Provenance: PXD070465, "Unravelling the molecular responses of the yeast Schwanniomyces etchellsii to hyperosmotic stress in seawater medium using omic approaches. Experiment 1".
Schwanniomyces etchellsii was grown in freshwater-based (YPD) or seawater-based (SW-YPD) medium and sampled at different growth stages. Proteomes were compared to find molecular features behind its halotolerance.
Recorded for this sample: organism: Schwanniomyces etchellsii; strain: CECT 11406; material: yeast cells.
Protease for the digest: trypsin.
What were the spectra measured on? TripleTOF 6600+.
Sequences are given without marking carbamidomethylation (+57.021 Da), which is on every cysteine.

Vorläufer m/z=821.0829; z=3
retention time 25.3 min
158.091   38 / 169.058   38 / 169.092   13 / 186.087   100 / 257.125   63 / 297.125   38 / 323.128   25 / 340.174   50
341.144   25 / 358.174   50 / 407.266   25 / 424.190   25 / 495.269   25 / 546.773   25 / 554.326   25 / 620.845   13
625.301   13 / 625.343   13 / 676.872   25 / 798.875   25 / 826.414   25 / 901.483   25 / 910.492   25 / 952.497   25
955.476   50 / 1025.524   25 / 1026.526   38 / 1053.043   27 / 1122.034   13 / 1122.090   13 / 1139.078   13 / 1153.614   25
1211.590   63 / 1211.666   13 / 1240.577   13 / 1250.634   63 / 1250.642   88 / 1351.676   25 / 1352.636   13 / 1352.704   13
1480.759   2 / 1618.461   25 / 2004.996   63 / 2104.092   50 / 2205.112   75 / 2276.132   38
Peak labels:
* 158.091 = a2
* 169.058 = b2-17
* 186.087 = b2
* 257.125 = b3
* 341.144 = b4-17
* 358.174 = b4
* 407.266 = y3
* 546.773 = b11-18^2
* 554.326 = y4
* 910.492 = y7
* 952.497 = y16^2
* 1025.524 = y8
* 1211.590 = b12
* 1250.642 = y10
* 1351.676 = y11
* 2004.996 = y17
* 2104.092 = y18
* 2205.112 = y19
* 2276.132 = y20
Rank 1: ANATVTTVHSQTPQDQVEFFLK
Probability correct: 99%
Modifications: none | Error: -0.7 ppm | Cleavages seen: 11 of 21 | Stretches of unproven order: A1-N2, T7-Q11, P13-Q14, Q16-E18, F20-K22